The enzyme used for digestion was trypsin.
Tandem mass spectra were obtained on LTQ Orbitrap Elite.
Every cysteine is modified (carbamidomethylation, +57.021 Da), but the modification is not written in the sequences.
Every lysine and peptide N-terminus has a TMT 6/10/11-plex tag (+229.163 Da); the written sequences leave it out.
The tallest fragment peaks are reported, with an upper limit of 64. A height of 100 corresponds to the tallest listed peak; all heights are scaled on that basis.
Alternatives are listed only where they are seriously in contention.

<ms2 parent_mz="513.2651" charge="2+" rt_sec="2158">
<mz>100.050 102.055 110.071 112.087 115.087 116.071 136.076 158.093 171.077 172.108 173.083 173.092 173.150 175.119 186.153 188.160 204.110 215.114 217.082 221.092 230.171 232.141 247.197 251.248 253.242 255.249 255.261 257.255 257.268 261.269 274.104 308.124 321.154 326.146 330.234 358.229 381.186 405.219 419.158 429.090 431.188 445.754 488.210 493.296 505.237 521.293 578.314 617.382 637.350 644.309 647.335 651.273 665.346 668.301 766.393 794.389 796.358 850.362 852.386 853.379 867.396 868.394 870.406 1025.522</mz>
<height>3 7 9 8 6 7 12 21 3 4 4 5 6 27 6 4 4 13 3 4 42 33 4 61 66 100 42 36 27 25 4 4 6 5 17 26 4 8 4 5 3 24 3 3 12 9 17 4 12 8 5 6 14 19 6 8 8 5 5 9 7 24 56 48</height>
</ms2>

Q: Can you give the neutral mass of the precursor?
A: Take the m/z, subtract 1.00728, multiply what remains by 2, and you get 1024.516 Da.

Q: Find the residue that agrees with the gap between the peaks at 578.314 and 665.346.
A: Measured gap 87.032 versus residue mass 87.032: a match to serine (S).

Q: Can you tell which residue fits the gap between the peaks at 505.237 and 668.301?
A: The difference is 163.064, which corresponds to tyrosine (Y), residue mass 163.063.

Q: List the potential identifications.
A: {"QYGSEGR": 0.99}

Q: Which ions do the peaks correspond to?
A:
175.12  y1 +R
232.14  y2 +G
505.24  y5 +GSE
668.30  y6 +Y
358.23  b1 +Q
521.29  b2 +Y
578.31  b3 +G
665.35  b4 +S
794.39  b5 +E
158.09  y1-NH3
215.11  y2-NH3
431.19  y4-NH3
488.21  y5-NH3
651.27  y6-NH3
647.34  b4-H2O
330.23  a1
493.30  a2
637.35  a4
766.39  a5
1025.52  parent
274.10  int(GSE)
308.12  int(YGS)
102.06  imm(E)
112.09  imm(R-NH3)
136.08  imm(Y)
230.17  tag ion

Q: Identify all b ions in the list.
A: b1, b2, b3, b4 and b5.

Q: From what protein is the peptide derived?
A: Transmembrane p24 trafficking protein 9 (A0A3Q2CJV9), residues 102 to 108 (shared; other genes: 2).